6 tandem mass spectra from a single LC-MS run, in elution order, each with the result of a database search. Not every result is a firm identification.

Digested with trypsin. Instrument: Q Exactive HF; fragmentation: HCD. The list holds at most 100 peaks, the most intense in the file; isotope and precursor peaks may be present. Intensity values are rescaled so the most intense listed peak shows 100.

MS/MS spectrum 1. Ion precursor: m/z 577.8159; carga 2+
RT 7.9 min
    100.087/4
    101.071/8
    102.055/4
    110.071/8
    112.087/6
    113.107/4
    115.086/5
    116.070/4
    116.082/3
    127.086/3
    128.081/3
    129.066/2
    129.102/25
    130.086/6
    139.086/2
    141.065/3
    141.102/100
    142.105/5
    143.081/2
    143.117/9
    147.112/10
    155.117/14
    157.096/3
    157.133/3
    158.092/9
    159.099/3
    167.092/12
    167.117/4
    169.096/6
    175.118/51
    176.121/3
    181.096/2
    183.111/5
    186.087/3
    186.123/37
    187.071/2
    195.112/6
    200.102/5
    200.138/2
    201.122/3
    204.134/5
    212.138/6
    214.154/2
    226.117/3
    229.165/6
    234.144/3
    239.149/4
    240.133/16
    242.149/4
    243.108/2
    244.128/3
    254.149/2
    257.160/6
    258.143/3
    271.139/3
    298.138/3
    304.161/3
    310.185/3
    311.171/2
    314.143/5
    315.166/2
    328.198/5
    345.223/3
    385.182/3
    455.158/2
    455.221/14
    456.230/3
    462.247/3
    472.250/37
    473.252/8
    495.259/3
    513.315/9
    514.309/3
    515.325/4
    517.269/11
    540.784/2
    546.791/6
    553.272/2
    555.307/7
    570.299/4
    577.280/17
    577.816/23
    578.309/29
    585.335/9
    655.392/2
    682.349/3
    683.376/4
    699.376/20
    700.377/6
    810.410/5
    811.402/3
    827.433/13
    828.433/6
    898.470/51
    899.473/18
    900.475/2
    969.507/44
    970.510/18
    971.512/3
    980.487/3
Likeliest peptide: [Carbamidomethyl]-KAAQNIPAER (confidence 85%) / something else (confidence 15%)
Mods: carbamidomethylation on the N-terminus
Theoretical neutral mass: 1153.6204 Da
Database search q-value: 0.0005
Precursor neutral mass: 1153.617 Da
Fragment annotation: 141.102 is int. PA-CO; 898.470 is y8; 175.118 is y1; 969.507 is y9; 472.250 is y4; 186.123 is b1; 577.816 is precursor++; 699.376 is y6; 970.510 is y9 iso1; 899.473 is y8 iso1; 240.133 is b2-NH3; 455.221 is y4-NH3; 827.433 is y7; 158.092 is y1-NH3; 585.335 is y5; 473.252 is y4 iso1; 101.071 is imm(Q); 169.096 is int. PA; 828.433 is y7 iso1; 700.377 is y6 iso1; 229.165 is a2; 257.160 is b2; 112.087 is imm(R-NH3); 328.198 is b3; 810.410 is y7-NH3; 314.143 is int. AQN; 200.102 is int. AQ; 142.105 is int. PA-CO iso1; 115.086 is int. AA-CO; 683.376 is b6; 239.149 is b2-H2O; 102.055 is imm(E); 570.299 is b5; 176.121 is y1 iso1; 304.161 is y2; 682.349 is y6-NH3; 385.182 is int. AAQN; 271.139 is int. AAQ; 298.138 is int. PAE; 971.512 is y9 iso2; 310.185 is b3-H2O; 553.272 is b5-NH3; 311.171 is b3-NH3; 143.081 is int. AA; 243.108 is int. QN; 900.475 is y8 iso2

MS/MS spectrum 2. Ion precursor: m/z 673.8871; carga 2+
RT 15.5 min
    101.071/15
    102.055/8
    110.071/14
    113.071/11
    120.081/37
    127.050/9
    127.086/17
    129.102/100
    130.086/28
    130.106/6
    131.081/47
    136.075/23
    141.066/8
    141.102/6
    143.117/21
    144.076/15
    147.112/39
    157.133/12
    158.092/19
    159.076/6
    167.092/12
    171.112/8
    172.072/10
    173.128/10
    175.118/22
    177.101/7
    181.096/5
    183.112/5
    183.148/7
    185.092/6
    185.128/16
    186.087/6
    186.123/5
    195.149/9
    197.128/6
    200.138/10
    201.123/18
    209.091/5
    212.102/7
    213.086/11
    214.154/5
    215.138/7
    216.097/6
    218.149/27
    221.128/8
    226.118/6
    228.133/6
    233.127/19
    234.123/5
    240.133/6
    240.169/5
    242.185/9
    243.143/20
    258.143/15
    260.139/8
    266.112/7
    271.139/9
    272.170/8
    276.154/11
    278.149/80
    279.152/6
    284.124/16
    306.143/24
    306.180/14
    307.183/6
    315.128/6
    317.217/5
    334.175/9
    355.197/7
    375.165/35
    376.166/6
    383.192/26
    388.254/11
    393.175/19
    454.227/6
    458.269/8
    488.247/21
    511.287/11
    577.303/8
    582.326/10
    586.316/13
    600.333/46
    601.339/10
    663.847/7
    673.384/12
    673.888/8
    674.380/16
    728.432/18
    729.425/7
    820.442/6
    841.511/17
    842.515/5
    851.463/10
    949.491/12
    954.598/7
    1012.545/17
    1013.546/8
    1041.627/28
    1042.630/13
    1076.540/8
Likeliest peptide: [Carbamidomethyl]-TFSIIKPDAVAK (confidence 90%)
Mods: carbamidomethylation on the N-terminus
Theoretical neutral mass: 1345.7606 Da
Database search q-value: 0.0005
Precursor neutral mass: 1345.760 Da
Fragment annotation: 129.102 is y1-H2O; 278.149 is a2; 131.081 is a1; 600.333 is y6; 147.112 is y1; 120.081 is imm(F); 375.165 is b3-H2O; 1041.627 is y10; 130.086 is y1-NH3; 218.149 is y2; 383.192 is int. PDAV; 306.143 is b2; 143.117 is int. AV-CO; 488.247 is b4-H2O; 393.175 is b3; 728.432 is y7; 201.123 is y2-NH3; 841.511 is y8; 1012.545 is b9-H2O; 284.124 is int. PDA; 1042.630 is y10 iso1; 388.254 is y4; 213.086 is int. PD; 582.326 is y6-H2O; 200.138 is y2-H2O; 601.339 is y6 iso1; 242.185 is int. IK; 1013.546 is b9-H2O iso1; 673.888 is precursor++; 171.112 is int. AV; 729.425 is b6-H2O; 954.598 is y9; 185.092 is int. PD-CO; 279.152 is a2 iso1; 130.106 is y1-H2O iso1; 454.227 is int. PDAVA; 376.166 is b3-H2O iso1; 159.076 is b1; 842.515 is y8 iso1; 317.217 is y3

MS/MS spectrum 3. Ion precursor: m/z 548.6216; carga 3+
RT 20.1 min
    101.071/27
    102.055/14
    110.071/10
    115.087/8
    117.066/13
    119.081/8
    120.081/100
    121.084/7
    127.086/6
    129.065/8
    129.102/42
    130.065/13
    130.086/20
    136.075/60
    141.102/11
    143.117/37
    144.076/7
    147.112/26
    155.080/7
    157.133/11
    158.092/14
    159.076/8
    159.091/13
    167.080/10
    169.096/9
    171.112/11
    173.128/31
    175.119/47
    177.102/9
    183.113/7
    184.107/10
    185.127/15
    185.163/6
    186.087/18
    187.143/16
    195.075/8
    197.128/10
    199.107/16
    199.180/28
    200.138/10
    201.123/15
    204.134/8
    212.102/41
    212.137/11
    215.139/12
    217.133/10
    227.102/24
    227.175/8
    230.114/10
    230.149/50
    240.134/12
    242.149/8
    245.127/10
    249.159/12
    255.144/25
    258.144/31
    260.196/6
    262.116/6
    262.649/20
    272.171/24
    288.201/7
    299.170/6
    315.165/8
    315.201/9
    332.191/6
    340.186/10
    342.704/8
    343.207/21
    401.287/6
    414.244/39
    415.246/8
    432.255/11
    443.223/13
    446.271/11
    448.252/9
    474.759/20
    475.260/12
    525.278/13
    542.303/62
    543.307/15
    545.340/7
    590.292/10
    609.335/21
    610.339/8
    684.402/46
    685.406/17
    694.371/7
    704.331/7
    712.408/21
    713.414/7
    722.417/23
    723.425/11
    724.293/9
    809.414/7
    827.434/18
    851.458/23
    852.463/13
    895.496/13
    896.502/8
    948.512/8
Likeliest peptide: [Carbamidomethyl]-SLGQFNLDGIQAAPR (confidence 70%) / something else (confidence 30%)
Precursor neutral mass: 1642.843 Da
Fragment annotation: 120.081 is imm(F); 542.303 is y5; 230.149 is a2; 175.119 is y1; 414.244 is y4; 258.144 is b2; 101.071 is imm(Q); 255.144 is y2-NH3; 272.171 is y2; 343.207 is y3; 712.408 is y7; 827.434 is y8; 543.307 is y5 iso1; 158.092 is y1-NH3; 525.278 is y5-NH3; 443.223 is b4; 117.066 is a1; 240.134 is b2-H2O; 590.292 is b5; 415.246 is y4 iso1; 315.165 is b3; 713.414 is y7 iso1; 121.084 is imm(F) iso1; 704.331 is b6; 299.170 is int. LGQ

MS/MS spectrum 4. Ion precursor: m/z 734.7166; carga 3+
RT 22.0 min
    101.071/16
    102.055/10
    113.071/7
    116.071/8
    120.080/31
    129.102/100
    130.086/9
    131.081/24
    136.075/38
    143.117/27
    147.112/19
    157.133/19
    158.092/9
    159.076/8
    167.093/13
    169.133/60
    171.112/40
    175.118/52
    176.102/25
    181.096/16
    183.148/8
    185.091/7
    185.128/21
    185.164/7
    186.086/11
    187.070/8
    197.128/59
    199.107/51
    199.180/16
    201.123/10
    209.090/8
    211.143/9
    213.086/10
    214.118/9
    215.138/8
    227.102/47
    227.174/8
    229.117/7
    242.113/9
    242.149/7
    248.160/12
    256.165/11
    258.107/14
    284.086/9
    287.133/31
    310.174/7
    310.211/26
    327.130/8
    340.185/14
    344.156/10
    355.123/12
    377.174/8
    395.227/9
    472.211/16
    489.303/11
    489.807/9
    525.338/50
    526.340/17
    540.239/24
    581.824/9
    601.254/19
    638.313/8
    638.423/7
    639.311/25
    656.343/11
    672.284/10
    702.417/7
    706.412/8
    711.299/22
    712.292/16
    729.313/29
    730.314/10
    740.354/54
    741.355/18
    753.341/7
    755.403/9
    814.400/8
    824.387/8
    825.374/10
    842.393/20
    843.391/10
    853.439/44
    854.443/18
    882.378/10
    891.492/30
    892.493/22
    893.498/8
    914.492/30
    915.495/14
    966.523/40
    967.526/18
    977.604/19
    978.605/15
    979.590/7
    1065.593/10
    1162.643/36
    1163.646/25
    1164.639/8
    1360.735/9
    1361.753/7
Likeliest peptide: [Carbamidomethyl]-TQGQEAGLPTPVIITVYSDR (confidence 85%) / something else (confidence 15%)
Mods: carbamidomethylation on the N-terminus
Theoretical neutral mass: 2201.1328 Da
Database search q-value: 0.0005
Precursor neutral mass: 2201.128 Da
Fragment annotation: 740.354 is y6; 175.118 is y1; 853.439 is y7; 966.523 is y8; 136.075 is imm(Y); 1162.643 is y10; 287.133 is b2; 729.313 is b7; 310.211 is int. PVI; 1163.646 is y10 iso1; 639.311 is y5; 131.081 is a1; 540.239 is y4; 711.299 is b7-H2O; 842.393 is b8; 601.254 is b5; 967.526 is y8 iso1; 741.355 is y6 iso1; 854.443 is y7 iso1; 712.292 is b7-NH3; 101.071 is imm(Q); 472.211 is b4; 258.107 is int. EAG; 825.374 is b8-NH3; 102.055 is imm(E); 344.156 is b3; 1065.593 is y9; 730.314 is b7 iso1; 843.391 is b8 iso1; 672.284 is b6; 158.092 is y1-NH3; 395.227 is int. PTPV; 1360.735 is y12; 581.824 is y10++; 377.174 is y3; 159.076 is b1; 327.130 is b3-NH3; 814.400 is a8; 824.387 is b8-H2O; 242.149 is int. AGL

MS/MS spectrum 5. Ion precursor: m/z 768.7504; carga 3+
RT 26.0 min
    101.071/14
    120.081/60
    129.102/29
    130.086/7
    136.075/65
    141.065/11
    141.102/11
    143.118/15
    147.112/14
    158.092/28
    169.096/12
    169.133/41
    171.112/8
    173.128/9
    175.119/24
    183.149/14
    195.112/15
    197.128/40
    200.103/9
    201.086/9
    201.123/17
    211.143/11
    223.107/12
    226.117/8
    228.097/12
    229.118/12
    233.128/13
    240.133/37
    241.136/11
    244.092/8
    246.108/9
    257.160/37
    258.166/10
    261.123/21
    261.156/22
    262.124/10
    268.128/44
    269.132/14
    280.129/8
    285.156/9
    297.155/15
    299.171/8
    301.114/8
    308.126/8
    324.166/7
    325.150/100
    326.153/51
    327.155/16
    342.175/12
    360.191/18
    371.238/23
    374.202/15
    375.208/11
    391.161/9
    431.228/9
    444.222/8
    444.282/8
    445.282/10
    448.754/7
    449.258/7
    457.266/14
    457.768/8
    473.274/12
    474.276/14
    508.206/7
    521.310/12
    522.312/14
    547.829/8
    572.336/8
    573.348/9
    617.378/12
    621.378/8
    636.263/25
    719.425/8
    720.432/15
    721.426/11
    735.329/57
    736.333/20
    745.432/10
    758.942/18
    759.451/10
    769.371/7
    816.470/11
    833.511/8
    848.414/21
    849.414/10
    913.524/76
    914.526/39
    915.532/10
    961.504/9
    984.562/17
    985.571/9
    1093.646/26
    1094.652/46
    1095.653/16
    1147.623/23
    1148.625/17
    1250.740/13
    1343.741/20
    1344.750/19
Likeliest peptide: [Carbamidomethyl]-STFDQVILPVYAPAQFVPVR (confidence 75%) / something else (confidence 25%)
Precursor neutral mass: 2303.229 Da
Fragment annotation: 913.524 is y8; 136.075 is imm(Y); 120.081 is imm(F); 735.329 is b6; 914.526 is y8 iso1; 240.133 is int. APA; 257.160 is y2-NH3; 158.092 is y1-NH3; 636.263 is b5; 175.119 is y1; 1147.623 is y10; 371.238 is y3; 848.414 is b7; 736.333 is b6 iso1; 1343.741 is y12; 1344.750 is y12 iso1; 360.191 is int. PVY; 1148.625 is y10 iso1; 984.562 is y9; 297.155 is int. PAQ; 101.071 is imm(Q); 457.266 is y8++; 473.274 is int. LPVY; 617.378 is y5; 228.097 is b2-H2O; 816.470 is y7; 241.136 is int. APA iso1; 258.166 is y2-NH3 iso1; 915.532 is y8 iso2; 745.432 is y6; 849.414 is b7 iso1; 985.571 is y9 iso1; 391.161 is int. FDQ; 961.504 is b8; 246.108 is b2; 431.228 is int. PVYA; 457.768 is y8++ iso1; 444.222 is int. PAQF; 448.754 is y8-NH3++; 449.258 is y8-NH3++ iso1; 508.206 is b4

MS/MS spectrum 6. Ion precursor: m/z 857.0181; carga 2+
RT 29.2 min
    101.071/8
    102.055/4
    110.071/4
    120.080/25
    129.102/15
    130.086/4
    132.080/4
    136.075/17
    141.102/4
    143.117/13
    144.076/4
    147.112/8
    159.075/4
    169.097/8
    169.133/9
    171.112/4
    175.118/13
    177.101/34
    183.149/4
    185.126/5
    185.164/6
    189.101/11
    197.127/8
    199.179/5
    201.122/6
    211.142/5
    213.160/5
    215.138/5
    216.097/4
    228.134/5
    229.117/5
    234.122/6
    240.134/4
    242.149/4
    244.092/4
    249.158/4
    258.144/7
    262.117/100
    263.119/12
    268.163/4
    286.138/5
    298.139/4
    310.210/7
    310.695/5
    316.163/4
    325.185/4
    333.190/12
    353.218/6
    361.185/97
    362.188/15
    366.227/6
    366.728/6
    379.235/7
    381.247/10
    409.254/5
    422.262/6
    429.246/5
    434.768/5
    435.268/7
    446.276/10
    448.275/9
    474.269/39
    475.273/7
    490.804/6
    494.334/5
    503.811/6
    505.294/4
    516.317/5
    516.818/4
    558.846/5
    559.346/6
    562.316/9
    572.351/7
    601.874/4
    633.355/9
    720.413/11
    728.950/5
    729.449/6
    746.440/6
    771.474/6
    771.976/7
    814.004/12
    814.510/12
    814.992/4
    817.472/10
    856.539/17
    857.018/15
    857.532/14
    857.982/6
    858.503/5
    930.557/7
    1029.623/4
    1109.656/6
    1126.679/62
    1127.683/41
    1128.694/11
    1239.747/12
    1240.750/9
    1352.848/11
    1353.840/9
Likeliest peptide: [Carbamidomethyl]-FGVILPVLAIAGSLSAK (confidence 75%) / something else (confidence 25%)
Precursor neutral mass: 1712.022 Da
Fragment annotation: 262.117 is b2; 361.185 is b3; 1126.679 is y12; 1127.683 is y12 iso1; 474.269 is b4; 177.101 is a1; 120.080 is imm(F); 362.188 is b3 iso1; 857.018 is precursor++; 129.102 is y1-H2O; 263.119 is b2 iso1; 1239.747 is y13; 333.190 is a3; 1352.848 is y14; 1128.694 is y12 iso2; 446.276 is a4; 381.247 is int. PVLA; 817.472 is y9; 633.355 is y7; 1353.840 is y14 iso1; 1240.750 is y13 iso1; 562.316 is y6; 169.133 is int. PV-CO; 197.127 is int. PV; 147.112 is y1; 475.273 is b4 iso1; 258.144 is int. GSL; 310.210 is int. LPV; 930.557 is y10; 201.122 is y2-NH3; 185.164 is int. VI-CO; 234.122 is a2; 1109.656 is y12-NH3; 746.440 is y8; 185.126 is int. LA; 211.142 is int. LP; 494.334 is int. PVLAI; 213.160 is int. VI; 240.134 is int. GSL-H2O; 159.075 is int. SA; 183.149 is int. LP-CO; 242.149 is int. IAG; 216.097 is int. AGS; 130.086 is y1-NH3; 505.294 is y5; 1029.623 is y11